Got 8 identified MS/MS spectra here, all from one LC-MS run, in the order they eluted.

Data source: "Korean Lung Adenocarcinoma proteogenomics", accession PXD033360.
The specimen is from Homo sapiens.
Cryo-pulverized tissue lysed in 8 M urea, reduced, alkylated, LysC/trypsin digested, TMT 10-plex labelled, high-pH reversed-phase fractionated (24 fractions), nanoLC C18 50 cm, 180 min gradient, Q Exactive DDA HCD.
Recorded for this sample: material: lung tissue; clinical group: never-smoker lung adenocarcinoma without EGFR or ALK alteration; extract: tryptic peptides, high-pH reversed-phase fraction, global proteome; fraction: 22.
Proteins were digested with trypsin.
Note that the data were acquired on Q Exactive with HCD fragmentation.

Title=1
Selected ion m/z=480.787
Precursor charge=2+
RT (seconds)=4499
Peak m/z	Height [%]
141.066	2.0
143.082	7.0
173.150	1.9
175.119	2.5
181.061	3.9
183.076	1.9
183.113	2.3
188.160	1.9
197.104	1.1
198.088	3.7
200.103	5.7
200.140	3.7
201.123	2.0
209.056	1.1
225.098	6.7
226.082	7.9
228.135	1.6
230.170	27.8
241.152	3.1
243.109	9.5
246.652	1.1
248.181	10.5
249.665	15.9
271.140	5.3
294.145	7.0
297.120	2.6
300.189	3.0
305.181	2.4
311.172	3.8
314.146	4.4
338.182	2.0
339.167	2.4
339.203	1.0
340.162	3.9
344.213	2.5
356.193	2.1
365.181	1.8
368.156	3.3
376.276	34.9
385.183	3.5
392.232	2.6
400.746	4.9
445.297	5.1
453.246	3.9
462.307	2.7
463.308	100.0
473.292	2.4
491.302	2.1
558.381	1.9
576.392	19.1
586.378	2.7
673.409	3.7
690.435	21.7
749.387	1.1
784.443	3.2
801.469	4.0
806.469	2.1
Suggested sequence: AAQNISK[+229.1629], probability 0.98
Assignments:
143.08	b2
183.11	internal IS-H2O
200.10	internal AQ
200.14	internal NI-CO
201.12	internal IS
228.14	internal NI
230.17	tag ion
243.11	internal QN
271.14	b3
314.15	internal AQN
356.19	internal QNI
368.16	b4-NH3
376.28	y1
385.18	b4
400.75	y5-H2O^2
445.30	y2-H2O
463.31	y2
558.38	y3-H2O
576.39	y3
673.41	y4-NH3
690.44	y4
801.47	y5-NH3

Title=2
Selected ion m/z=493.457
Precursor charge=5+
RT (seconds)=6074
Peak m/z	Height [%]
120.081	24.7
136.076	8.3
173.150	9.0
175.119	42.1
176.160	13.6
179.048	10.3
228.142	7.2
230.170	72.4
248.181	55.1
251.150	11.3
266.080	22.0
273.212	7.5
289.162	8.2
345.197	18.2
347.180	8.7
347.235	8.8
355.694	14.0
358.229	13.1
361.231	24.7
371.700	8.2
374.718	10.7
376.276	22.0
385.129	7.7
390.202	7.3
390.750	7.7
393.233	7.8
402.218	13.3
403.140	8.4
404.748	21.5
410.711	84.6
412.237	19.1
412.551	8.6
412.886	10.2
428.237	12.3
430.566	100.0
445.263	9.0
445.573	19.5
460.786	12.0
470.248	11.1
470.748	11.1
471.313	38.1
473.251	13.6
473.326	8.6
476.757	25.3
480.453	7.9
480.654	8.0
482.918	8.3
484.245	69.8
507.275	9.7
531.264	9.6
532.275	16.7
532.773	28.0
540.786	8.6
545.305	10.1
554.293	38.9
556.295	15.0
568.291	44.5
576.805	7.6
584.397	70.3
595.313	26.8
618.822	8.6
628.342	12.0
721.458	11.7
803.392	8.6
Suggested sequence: [+229.1629]-DGFRDFPAM[+15.9949]VQELHQGGRR with an M+2 precursor, probability 0.98
Assignments:
120.08	imm F
175.12	y1
230.17	tag ion
345.20	b1
347.18	y6-NH3^2
355.69	y6^2
402.22	b2
410.71	b5^2
412.24	y7^2
428.24	y4-NH3
445.26	y4
476.76	y8^2
484.25	b6^2
532.28	y9-NH3^2
532.77	b7^2
540.79	y9^2
556.30	y5-NH3
568.29	b8^2
803.39	b5-NH3

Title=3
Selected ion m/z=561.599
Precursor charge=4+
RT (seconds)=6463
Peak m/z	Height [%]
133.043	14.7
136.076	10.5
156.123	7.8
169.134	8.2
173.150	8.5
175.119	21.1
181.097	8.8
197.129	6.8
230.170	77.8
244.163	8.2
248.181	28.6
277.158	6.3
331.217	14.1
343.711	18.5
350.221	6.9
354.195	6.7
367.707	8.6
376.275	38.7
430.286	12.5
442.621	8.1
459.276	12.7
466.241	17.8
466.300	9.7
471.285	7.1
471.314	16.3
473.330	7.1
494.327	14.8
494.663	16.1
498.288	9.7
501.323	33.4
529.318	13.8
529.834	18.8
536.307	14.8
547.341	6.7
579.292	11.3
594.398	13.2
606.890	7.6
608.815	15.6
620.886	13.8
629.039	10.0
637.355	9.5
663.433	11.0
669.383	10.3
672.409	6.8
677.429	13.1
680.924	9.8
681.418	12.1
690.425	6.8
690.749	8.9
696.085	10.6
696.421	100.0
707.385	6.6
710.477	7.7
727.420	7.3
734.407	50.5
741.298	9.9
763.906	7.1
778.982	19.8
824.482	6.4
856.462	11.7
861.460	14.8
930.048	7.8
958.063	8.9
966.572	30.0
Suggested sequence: [+229.1629]-TQARPVGVK[+229.1629]IPTC[+57.0215]K[+229.1629] with an M+1 precursor, probability 0.99
Assignments:
133.04	imm C(cam)
230.17	tag ion
331.22	b1
343.71	b4^2
367.71	y4^2
376.28	y1
459.28	b2
536.31	y2
637.36	y3
669.38	b4-NH3
672.41	y8-NH3^2
680.92	y8^2
710.48	internal PVGVK[+229.1629]
734.41	y4
778.98	y10^2

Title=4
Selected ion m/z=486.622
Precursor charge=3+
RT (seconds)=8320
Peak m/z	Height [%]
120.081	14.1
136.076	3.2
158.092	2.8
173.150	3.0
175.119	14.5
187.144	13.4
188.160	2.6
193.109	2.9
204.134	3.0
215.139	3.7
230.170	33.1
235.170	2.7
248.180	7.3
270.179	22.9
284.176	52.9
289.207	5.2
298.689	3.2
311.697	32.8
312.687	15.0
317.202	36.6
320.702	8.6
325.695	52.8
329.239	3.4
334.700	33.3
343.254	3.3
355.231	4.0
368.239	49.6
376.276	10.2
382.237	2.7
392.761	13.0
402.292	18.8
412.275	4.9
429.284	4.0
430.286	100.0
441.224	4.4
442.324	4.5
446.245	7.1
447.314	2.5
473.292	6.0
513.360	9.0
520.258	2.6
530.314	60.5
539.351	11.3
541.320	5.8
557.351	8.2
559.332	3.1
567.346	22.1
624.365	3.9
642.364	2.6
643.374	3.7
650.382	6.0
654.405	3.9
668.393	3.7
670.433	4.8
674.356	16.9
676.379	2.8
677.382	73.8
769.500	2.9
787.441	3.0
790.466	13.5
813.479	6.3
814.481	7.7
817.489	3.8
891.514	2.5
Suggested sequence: [+229.1629]-SLHTLFGD[-18.0106]K[+229.1629], probability 0.90
Assignments:
120.08	imm F
187.14	internal TL-CO
215.14	internal TL
230.17	tag ion
284.18	b3^2
289.21	a1
317.20	b1
325.70	b4-H2O^2
334.70	b4^2
376.28	y1
382.24	b5-H2O^2
402.29	a2
412.28	b2-H2O
430.29	b2
473.29	y2
530.31	y3
539.35	a3
567.35	b3
650.38	b4-H2O
668.39	b4
677.38	y4
790.47	y5
891.51	y6

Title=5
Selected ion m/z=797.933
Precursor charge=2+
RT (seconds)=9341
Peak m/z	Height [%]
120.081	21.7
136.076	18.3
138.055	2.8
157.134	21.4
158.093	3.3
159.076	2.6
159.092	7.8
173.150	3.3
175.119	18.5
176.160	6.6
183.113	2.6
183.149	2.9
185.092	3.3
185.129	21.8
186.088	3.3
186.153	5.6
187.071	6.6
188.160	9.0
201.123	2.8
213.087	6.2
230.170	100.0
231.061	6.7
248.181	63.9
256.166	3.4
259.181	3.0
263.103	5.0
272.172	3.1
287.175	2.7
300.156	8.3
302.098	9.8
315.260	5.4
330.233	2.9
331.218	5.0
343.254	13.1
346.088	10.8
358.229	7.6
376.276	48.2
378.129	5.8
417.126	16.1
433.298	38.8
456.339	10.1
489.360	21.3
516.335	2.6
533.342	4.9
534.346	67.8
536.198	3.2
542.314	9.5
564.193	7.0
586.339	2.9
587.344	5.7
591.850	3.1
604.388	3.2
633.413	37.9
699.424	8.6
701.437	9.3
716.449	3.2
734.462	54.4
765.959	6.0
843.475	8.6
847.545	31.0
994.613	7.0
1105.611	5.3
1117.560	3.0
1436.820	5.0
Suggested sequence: ALADDDFLTVTGK[+229.1629], probability 0.99
Assignments:
120.08	imm F
157.13	a2
159.08	internal TG
183.11	internal TV-H2O
185.13	b2
187.07	internal AD
201.12	internal TV
230.17	tag ion
231.06	internal DD
256.17	b3
263.10	internal DF
300.16	internal LAD
302.10	internal ADD
346.09	internal DDD
376.28	y1
378.13	internal DDF
417.13	internal ADDD
433.30	y2
516.34	y3-H2O
534.35	y3
633.41	y4
716.45	y5-H2O
734.46	y5
847.55	y6
994.61	y7

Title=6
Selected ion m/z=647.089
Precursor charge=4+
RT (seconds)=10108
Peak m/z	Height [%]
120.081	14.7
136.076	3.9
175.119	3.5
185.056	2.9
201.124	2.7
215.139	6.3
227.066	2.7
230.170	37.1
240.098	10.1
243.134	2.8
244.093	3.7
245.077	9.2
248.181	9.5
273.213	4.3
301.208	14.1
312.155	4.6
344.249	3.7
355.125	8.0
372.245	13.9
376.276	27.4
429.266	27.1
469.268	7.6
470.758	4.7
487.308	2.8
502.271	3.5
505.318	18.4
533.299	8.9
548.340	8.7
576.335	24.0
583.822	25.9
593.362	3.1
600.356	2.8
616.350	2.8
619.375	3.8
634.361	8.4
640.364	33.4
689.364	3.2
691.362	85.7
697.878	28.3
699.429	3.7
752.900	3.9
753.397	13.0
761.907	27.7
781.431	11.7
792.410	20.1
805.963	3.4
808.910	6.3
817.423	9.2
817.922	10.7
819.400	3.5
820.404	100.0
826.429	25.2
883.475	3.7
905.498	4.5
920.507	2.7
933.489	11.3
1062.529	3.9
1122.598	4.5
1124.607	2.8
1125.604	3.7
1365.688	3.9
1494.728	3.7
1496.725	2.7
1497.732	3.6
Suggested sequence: [+229.1629]-AAGFDEIEQDLTQRFEEK[+229.1629] with an M+1 precursor, probability 0.99
Assignments:
120.08	imm F
215.14	internal LT
227.07	internal DE-H2O
230.17	tag ion
243.13	internal EI
244.09	internal QD
245.08	internal DE
273.21	a1
301.21	b1
344.25	a2
372.25	b2
376.28	y1
429.27	b3
469.27	y5^2
487.31	y2-H2O
505.32	y2
533.30	y6^2
548.34	a4
576.34	b4
583.82	y7^2
616.35	y3-H2O
634.36	y3
640.36	y8^2
689.36	y9-NH3^2
691.36	b5
697.88	y9^2
752.90	y10-H2O^2
753.40	y10-NH3^2
761.91	y10^2
781.43	y4
792.41	a6
817.42	y11-H2O^2
817.92	y11-NH3^2
820.40	b6
826.43	y11^2
905.50	a7
920.51	y5-NH3
933.49	b7
1062.53	b8

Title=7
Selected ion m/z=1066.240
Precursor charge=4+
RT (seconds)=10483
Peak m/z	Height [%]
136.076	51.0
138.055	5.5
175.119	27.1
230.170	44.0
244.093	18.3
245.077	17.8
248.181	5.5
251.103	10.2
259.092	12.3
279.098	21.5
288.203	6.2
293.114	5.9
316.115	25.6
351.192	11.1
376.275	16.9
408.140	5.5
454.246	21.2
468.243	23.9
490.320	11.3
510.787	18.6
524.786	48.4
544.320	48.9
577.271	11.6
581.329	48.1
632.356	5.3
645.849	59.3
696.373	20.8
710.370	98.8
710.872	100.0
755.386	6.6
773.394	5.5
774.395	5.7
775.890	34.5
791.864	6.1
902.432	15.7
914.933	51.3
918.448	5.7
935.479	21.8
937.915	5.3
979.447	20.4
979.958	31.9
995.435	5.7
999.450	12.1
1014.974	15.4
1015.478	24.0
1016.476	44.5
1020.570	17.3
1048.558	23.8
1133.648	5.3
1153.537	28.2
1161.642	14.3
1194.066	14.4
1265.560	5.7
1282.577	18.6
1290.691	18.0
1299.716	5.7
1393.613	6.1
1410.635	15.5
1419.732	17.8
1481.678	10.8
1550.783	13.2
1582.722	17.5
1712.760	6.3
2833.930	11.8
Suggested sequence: [+229.1629]-DRAEAYLIEEMYDEAIQDYETAQEHNENDQQIR with an M+3 precursor, probability 0.98
Assignments:
136.08	imm Y
175.12	y1
230.17	tag ion
244.09	internal QD
245.08	internal DE
251.10	internal YD-CO
259.09	internal EE
279.10	internal YD
288.20	y2
293.11	internal YE
316.12	internal DEA
351.19	b4^2
408.14	internal YDE
468.24	b6^2
524.79	b7^2
544.32	y4
577.27	y9^2
581.33	b8^2
645.85	b9^2
710.37	b10^2
710.87	b10^2 13C
755.39	b5-NH3
773.39	y6
774.40	y6 13C
775.89	b11^2
791.86	y13^2
902.43	y7
914.93	b13^2
918.45	b6-NH3
935.48	b6
937.92	y15^2
979.45	b14^2
995.44	y16^2
999.45	y8-NH3
1014.97	b15^2
1015.48	b15^2 13C
1016.48	y8
1020.57	a7
1048.56	b7
1133.65	a8
1153.54	y9
1161.64	b8
1265.56	y10-NH3
1282.58	y10
1290.69	b9
1393.61	y11-NH3
1410.64	y11
1419.73	b10
1481.68	y12
1550.78	b11
1582.72	y13

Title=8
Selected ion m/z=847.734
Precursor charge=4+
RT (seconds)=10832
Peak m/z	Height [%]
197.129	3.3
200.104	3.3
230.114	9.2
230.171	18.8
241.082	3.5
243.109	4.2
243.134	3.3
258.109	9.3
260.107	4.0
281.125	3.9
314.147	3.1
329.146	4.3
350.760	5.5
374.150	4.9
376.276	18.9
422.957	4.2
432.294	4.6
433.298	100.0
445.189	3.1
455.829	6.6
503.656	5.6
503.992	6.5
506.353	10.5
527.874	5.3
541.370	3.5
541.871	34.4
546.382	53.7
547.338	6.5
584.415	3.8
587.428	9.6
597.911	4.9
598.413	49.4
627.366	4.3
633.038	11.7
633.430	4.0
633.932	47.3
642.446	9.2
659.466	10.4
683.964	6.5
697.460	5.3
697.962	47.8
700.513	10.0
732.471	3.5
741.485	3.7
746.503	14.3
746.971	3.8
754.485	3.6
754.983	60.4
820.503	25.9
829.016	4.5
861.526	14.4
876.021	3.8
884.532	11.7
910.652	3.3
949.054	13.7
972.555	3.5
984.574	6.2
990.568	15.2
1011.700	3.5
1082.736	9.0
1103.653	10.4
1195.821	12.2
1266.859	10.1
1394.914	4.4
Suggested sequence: [+229.1629]-K[+229.1629]LPLTALAQNMQEASTQLEDSLLGK[+229.1629] with an M+1 precursor, probability 0.95
Assignments:
200.10	internal AQ
230.11	internal TQ
230.17	tag ion
243.11	internal QN
243.13	internal LE
258.11	internal QE
260.11	internal MQ
314.15	internal AQN
329.15	internal QEA
350.76	b2^2
374.15	internal QNM
376.28	y1
433.30	y2
445.19	internal AQNM
455.83	b4^2
506.35	b5^2
541.87	b6^2
546.38	y3
587.43	b1
598.41	b7^2
633.93	b8^2
642.45	y4-NH3
659.47	y4
697.96	b9^2
700.51	b2
746.50	y5
754.98	b10^2
820.50	b11^2
861.53	y6
876.02	b12-NH3^2
884.53	b12^2
910.65	b4
949.05	b13^2
972.56	y7-H2O
984.57	b14^2
990.57	y7
1011.70	b5
1082.74	b6
1103.65	y8
1195.82	b7
1266.86	b8
1394.91	b9